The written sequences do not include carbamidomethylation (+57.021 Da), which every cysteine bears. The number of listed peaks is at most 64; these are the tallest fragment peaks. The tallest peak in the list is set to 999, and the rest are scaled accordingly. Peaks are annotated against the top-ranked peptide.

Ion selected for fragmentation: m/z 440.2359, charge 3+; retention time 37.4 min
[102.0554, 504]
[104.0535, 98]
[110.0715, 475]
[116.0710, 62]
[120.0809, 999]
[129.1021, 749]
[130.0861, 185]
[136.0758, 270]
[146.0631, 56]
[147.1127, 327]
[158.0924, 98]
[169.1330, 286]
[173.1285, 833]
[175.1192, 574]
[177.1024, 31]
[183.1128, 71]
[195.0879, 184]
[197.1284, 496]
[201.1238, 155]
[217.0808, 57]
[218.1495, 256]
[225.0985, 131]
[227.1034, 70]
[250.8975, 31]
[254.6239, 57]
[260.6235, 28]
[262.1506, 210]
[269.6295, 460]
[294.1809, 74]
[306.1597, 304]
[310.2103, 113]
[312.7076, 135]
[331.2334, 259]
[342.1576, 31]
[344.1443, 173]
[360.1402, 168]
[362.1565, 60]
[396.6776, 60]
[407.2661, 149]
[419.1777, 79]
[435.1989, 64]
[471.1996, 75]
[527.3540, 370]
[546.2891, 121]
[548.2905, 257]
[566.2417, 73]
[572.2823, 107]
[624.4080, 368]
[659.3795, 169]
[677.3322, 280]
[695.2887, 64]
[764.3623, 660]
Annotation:
- 147.1127: y1
- 218.1495: y2
- 331.2334: y3
- 527.3540: y5
- 624.4080: y6
- 312.7076: y6(2+)
- 225.0985: b2
- 362.1565: b3
- 419.1777: b4
- 566.2417: b5
- 695.2887: b6
- 396.6776: b7(2+)
- 129.1021: y1-H2O
- 130.0861: y1-NH3
- 201.1238: y2-NH3
- 344.1443: b3-H2O
- 294.1809: internal-PPV
- 310.2103: internal-PVI
- 342.1576: internal-HGF
- 407.2661: internal-PPVI
- 471.1996: internal-HGFE
- 102.0554: immonium E
- 110.0715: immonium H
- 120.0809: immonium F
Rank 1: SHHGFEPPVIAK
How sure: 0.99
Alternative assignments: none close
Matched intensity: 49%; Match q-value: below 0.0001; Neutral mass: 1317.686 Da

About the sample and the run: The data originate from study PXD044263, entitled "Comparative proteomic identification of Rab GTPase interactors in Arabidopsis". The origin of the sample is Arabidopsis thaliana. Sample details: strain: Col-0; material: roots; treatment: naphthyl acetic acid; dose: 5 µM; time: 3 days after treatment (17 days growth); medium: 0.3x Murashige and Skoog, 1% sucrose, liquid; extract: anti-GFP co-immunoprecipitation of crosslinked microsomes. The sample was digested using trypsin. Mass spectrometer used: Q Exactive.